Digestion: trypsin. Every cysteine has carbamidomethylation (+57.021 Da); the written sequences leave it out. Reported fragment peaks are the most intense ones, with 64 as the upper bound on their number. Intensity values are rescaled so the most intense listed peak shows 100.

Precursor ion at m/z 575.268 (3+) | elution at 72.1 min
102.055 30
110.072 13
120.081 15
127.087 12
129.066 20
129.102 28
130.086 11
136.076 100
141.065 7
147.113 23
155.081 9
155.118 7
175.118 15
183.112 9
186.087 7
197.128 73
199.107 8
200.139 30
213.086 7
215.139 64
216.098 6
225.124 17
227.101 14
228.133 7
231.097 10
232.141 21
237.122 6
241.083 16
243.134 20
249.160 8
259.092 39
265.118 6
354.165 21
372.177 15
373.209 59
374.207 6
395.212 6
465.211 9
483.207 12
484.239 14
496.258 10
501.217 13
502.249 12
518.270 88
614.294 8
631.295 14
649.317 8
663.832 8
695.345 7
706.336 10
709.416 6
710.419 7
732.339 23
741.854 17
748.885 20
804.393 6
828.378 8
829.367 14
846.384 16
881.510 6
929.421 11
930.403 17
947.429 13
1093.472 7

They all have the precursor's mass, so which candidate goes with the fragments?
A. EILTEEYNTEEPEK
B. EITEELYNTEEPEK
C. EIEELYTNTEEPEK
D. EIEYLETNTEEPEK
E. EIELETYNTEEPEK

C fits best.

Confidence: confident, 99%
Marked peaks:
  102.06 a1
  129.10 y1-H2O
  130.09 y1-NH3
  136.08 immonium Y
  147.11 y1
  199.11 internal EP-CO
  213.09 internal TE-H2O
  215.14 a2
  216.10 internal TN
  225.12 b2-H2O
  227.10 internal EP
  231.10 internal TE
  237.12 internal YT-CO
  241.08 internal EE-H2O
  243.13 b2
  259.09 internal EE
  265.12 internal YT
  354.17 b3-H2O
  372.18 b3
  373.21 y3
  465.21 y8-H2O^2
  483.21 b4-H2O
  484.24 y4-H2O
  501.22 b4
  502.25 y4
  614.29 b5
  631.30 y5
  732.34 y6
  828.38 y7-H2O
  829.37 y7-NH3
  846.38 y7
  929.42 y8-H2O
  930.40 y8-NH3
  947.43 y8
  1093.47 y9-NH3